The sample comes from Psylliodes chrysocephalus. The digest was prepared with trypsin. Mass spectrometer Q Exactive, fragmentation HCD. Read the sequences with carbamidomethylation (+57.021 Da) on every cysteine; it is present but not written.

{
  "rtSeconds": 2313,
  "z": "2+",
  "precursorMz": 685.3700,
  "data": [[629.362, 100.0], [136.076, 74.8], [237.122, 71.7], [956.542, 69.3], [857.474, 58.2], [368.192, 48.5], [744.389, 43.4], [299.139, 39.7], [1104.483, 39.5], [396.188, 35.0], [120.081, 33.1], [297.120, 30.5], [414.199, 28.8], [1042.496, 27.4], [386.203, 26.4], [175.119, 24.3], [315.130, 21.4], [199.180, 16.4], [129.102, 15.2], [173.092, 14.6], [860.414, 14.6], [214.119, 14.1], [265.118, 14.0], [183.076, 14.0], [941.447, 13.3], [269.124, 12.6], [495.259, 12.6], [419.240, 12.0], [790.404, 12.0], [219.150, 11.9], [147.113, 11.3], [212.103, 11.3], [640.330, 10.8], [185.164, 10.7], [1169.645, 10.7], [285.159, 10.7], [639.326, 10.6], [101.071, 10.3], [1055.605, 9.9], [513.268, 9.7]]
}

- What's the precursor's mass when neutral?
  1368.725 Da [(m/z − 1.00728) × 2].

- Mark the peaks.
  y1-H2O at 129.10, y1 at 147.11, a2 at 173.09, b2-H2O at 183.08, int. GGV at 214.12, b4-H2O at 297.12, b4 at 315.13, a5 at 386.20, b5-H2O at 396.19, b5 at 414.20, b6-H2O at 495.26, b6 at 513.27, y7 at 629.36, y8 at 744.39, y9 at 857.47, y10 at 956.54, y11 at 1055.61, y13 at 1169.65

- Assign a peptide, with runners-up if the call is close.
  EAGGVVIDPSGGALK
Confidence: 99%